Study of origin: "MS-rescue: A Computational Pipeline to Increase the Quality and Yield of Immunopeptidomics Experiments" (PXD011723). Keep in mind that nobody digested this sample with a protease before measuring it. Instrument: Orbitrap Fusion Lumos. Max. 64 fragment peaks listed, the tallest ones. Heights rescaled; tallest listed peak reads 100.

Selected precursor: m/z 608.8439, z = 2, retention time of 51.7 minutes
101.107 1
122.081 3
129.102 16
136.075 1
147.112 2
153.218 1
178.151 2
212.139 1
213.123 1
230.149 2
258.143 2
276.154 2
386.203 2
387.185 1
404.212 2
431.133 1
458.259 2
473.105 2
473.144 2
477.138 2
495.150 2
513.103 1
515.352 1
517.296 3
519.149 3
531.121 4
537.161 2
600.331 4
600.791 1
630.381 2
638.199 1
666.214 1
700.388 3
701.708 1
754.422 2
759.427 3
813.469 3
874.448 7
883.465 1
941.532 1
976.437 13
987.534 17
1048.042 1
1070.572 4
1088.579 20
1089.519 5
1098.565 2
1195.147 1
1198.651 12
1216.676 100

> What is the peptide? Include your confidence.
* KTLDEILQEK (prob. 0.99)

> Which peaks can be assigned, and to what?
101.107 = a1, 129.102 = y1-H2O, 147.112 = y1, 212.139 = b2-H2O, 213.123 = b2-NH3, 230.149 = b2, 258.143 = y2-H2O, 276.154 = y2, 386.203 = y3-H2O, 387.185 = y3-NH3, 404.212 = y3, 458.259 = b4, 517.296 = y4, 600.331 = precursor-NH3++, 630.381 = y5, 700.388 = b6, 759.427 = y6, 813.469 = b7, 874.448 = y7, 941.532 = b8, 987.534 = y8, 1070.572 = b9, 1088.579 = y9, 1216.676 = precursor

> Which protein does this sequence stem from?
Cyclin-dependent kinase 11A (CDK11A, Q9UQ88), residues 11 to 20 (shared; other genes: 1).

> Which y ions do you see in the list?
y1, y2, y3, y4, y5, y6, y7, y8 and y9.

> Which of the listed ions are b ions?
b2, b4, b6, b7, b8 and b9.

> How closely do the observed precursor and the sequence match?
The theoretical m/z is 608.8428, which gives an error of +1.8 ppm.